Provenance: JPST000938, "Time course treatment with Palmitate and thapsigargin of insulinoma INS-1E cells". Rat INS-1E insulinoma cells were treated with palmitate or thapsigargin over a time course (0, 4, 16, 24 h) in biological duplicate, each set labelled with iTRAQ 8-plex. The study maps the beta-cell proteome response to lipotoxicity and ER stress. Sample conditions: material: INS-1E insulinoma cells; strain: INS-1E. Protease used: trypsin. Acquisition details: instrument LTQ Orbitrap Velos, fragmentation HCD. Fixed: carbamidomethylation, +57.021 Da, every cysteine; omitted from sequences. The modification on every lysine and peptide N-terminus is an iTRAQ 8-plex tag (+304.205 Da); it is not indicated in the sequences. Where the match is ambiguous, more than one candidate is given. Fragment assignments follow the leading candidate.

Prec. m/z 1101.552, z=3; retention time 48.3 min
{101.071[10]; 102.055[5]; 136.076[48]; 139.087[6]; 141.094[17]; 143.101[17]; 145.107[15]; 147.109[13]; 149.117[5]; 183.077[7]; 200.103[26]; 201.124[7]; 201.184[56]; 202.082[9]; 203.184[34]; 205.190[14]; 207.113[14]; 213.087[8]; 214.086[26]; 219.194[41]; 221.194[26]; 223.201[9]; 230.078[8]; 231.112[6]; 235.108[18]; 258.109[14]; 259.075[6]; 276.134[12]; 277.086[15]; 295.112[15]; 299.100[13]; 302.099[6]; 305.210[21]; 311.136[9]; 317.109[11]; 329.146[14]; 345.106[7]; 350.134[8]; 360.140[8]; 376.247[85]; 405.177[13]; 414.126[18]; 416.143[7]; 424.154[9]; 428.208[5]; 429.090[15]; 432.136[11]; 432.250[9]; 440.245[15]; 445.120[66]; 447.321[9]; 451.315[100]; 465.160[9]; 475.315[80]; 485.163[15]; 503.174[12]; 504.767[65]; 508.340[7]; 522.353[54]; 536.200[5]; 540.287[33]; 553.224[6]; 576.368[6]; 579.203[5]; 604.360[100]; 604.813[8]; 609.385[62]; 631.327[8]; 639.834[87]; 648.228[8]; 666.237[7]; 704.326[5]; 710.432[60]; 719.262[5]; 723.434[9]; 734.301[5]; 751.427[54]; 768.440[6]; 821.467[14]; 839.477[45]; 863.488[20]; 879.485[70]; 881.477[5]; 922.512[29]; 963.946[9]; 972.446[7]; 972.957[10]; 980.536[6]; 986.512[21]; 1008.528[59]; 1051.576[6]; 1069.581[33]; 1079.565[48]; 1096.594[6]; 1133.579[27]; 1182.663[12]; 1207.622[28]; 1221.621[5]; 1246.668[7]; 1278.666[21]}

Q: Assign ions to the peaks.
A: 101.071 = Imm-Q; 102.055 = Imm-E; 136.076 = Imm-Y; 200.103 = internal AQ; 201.124 = internal SL; 202.082 = internal NS; 207.113 = internal AY-CO; 230.078 = internal DN; 235.108 = internal AY; 258.109 = internal QE; 259.075 = internal M(ox)E-H2O; 276.134 = internal FQ; 277.086 = internal M(ox)E; 295.112 = internal FM(ox); 299.100 = internal DNS-H2O; 302.099 = internal ADD; 305.210 = whole tag; 311.136 = internal QEA-H2O; 317.109 = internal DNS; 329.146 = internal QEA; 345.106 = internal DDN; 350.134 = internal YAD; 376.247 = b1; 405.177 = internal EFQ; 416.143 = internal ADDN; 424.154 = internal FM(ox)E; 432.136 = internal DDNS; 447.321 = a2; 451.315 = y1; 465.160 = internal YADD; 475.315 = b2; 522.353 = y2; 576.368 = a3; 604.360 = b3; 609.385 = y3; 710.432 = y4; 723.434 = a4; 751.427 = b4; 821.467 = y5-H2O; 839.477 = y5; 879.485 = b5; 922.512 = y6-CH4SO; 980.536 = a6; 986.512 = y6; 1008.528 = b6; 1051.576 = a7; 1069.581 = y7-CH4SO; 1079.565 = b7; 1133.579 = y7; 1182.663 = y8-CH4SO; 1207.622 = b8; 1246.668 = y8; 1278.666 = b9

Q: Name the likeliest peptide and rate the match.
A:
#1 AVEFQEAQAYADDNSLLFM(ox)ETSAK [99%]

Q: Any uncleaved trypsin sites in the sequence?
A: The peptide contains none.

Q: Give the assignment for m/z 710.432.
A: m/z 710.432 is labelled y4, which refers to the last 4 residues (TSAK), charge 1+.